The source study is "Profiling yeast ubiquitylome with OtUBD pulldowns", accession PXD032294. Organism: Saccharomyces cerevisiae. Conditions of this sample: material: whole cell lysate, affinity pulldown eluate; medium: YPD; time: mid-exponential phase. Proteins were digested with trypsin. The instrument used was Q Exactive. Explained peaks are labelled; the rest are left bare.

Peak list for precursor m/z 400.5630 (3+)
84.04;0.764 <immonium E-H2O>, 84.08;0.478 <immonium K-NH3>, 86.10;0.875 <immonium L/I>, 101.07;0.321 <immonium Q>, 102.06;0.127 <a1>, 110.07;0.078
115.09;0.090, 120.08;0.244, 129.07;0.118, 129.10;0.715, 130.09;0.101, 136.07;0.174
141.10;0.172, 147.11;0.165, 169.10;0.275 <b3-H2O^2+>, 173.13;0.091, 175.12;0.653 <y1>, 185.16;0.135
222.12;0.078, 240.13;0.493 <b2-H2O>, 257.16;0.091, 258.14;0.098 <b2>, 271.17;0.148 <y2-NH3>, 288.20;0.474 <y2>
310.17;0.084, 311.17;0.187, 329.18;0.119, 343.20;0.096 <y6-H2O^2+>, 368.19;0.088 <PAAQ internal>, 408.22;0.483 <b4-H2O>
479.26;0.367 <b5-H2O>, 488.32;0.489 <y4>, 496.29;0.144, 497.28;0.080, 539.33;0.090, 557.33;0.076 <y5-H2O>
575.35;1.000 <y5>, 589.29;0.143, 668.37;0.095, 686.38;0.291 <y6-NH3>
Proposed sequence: EKPAAQSSLLR [0.98]
Mods: none; Molecular formula: C51H90N16O17; Calculated monoisotopic mass: 1198.6670 Da; Error: +0.2 ppm; Organism: Saccharomyces cerevisiae; Residues whose order the peaks leave open: E1-K2, P3-Q6, S8-L9